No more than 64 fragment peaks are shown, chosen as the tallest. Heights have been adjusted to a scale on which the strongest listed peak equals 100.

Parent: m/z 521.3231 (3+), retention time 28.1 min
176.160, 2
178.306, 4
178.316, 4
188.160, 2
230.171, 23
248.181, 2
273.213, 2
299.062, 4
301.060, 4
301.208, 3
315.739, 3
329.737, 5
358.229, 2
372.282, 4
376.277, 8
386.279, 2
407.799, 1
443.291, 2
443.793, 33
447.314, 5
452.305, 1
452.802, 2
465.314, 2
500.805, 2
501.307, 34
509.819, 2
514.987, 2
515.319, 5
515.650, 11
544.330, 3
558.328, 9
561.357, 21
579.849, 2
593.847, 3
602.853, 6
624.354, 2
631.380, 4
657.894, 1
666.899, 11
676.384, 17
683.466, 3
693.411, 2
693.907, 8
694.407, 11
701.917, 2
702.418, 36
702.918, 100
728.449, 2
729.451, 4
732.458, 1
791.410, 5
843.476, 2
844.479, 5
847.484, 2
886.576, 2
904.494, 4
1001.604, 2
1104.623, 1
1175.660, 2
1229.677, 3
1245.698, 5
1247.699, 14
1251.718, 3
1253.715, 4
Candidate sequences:
- (+229.16)-AK(+229.16)LDDNAK(+229.16): 99%
Monoisotopic mass: 1560.9444 Da
Precursor error: +2.0 ppm
Matched intensity: 42%
Annotated peaks: cleaved tag 230.17, a1 273.21, b1 301.21, b2²⁺ 329.74, y1 376.28, b3²⁺ 386.28, b4²⁺ 443.79, y2 447.31, b5²⁺ 501.31, precursor-H2O³⁺ 515.32, precursor-NH3³⁺ 515.65, y3-NH3 544.33, b6²⁺ 558.33, y3 561.36, b7²⁺ 593.85, y7²⁺ 631.38, y4 676.38, y5 791.41, b4 886.58, y6 904.49, b5 1001.60

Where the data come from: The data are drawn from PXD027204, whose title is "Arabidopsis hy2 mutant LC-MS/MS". The sample analysed here came from Arabidopsis thaliana. Seedlings lysed in urea/SDS buffer, FASP digestion, TMT6 labelling, offline pre-fractionation on Ultimate 3000, nano-LC-MS/MS on Orbitrap Fusion Lumos with EASY-nLC; Proteome Discoverer 2.1 and Scaffold Q+. Sample details: strain: Col-4; material: seedlings; genotype: wild type; medium: half-strength Murashige and Skoog, 1% sucrose, agar; fraction: 5. The protein sample was treated with trypsin for digestion. Mass spectrometer Orbitrap Fusion Lumos, fragmentation HCD.